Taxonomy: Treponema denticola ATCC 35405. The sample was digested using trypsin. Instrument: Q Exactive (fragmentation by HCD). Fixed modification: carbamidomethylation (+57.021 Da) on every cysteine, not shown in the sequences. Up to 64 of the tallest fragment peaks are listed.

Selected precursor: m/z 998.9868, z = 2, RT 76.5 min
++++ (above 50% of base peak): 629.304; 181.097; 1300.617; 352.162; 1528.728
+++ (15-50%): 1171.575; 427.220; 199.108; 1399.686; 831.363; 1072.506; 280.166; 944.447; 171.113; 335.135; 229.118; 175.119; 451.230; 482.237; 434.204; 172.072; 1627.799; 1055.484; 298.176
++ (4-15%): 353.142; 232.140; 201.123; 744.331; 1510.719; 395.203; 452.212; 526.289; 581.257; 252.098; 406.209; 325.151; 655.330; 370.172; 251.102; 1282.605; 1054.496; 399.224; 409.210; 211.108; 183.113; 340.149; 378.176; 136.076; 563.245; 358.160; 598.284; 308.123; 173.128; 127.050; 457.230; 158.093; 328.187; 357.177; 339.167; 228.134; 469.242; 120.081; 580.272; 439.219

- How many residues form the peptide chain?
  Length: 18 residues.

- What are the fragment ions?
  imm(F) 120.08, imm(Y) 136.08, y1-17 158.09, int(PT-28) 171.11, b2 172.07, int(TV-28) 173.13, y1 175.12, int(PT-18) 181.10, int(TV-18) 183.11, int(PT) 199.11, int(TV) 201.12, int(VE-18) 211.11, int(VQ) 228.13, int(VE) 229.12, y2 232.14, int(SY) 251.10, b3-17 252.10, int(PTV-18) 280.17, int(PTV) 298.18, int(SYG) 308.12, int(VEV) 328.19, int(EVQ-18) 339.17, int(EVE-18) 340.15, b4-18 352.16, b4-17 353.14, int(EVQ) 357.18, int(EVE) 358.16, b4 370.17, y3-17 378.18, y3 395.20, int(PTVE) 427.22, b5-18 451.23, b5-17 452.21, int(VEVE) 457.23, b5 469.24, y4 482.24, int(PTVEV) 526.29, b6-18 580.27, b6-17 581.26, b6 598.28, y5 629.30, int(PTVEVE) 655.33, y6 744.33, y7 831.36, y8 944.45, y9-18 1054.50, y9-17 1055.48, y9 1072.51, y10 1171.58, y11-18 1282.61, y11 1300.62, y12 1399.69, y13-18 1510.72, y13 1528.73, y14 1627.80

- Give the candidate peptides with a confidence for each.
  GNPTVEVEVQLSDFSYGR
Assignment confidence: very strong